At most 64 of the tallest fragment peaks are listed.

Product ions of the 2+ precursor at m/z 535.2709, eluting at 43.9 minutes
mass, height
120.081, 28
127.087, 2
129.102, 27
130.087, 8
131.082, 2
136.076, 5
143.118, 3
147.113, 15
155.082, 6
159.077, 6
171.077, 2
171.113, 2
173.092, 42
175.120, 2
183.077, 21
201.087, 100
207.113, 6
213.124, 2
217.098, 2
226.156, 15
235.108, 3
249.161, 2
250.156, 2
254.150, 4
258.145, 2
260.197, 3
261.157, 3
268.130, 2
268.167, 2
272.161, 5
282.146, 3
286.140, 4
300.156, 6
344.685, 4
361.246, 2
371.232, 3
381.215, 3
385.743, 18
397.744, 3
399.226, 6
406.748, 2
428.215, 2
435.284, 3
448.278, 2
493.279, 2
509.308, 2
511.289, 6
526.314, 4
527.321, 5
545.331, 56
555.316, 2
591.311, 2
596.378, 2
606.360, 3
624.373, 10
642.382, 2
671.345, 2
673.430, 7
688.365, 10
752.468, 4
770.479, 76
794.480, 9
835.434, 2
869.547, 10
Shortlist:
- FSFPSKDNK (0.90)
Mods: none
Chemical formula: C49H72N12O15
Theoretical neutral mass: 1068.5240 Da
Explained intensity: 19%
Bond coverage: 5 of 8
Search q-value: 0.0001
Peak labels:
* 120.081 = immonium F
* 129.102 = y1-H2O
* 147.113 = y1
* 688.365 = y6
* 130.087 = y1-NH3
* 207.113 = a2
* 344.685 = y6^2+
* 235.108 = b2
* 261.157 = y2
* 591.311 = y5
* 835.434 = y7
* 217.098 = b2-H2O

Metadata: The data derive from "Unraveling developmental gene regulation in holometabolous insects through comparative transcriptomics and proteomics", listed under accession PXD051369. Organism of origin: Bombyx mori. The sample: material: whole animal; time: pupa, day 3 post-pupation; stage: pupa. The enzyme used for digestion was trypsin. The instrument was Orbitrap Exploris 480, and the fragmentation method was HCD.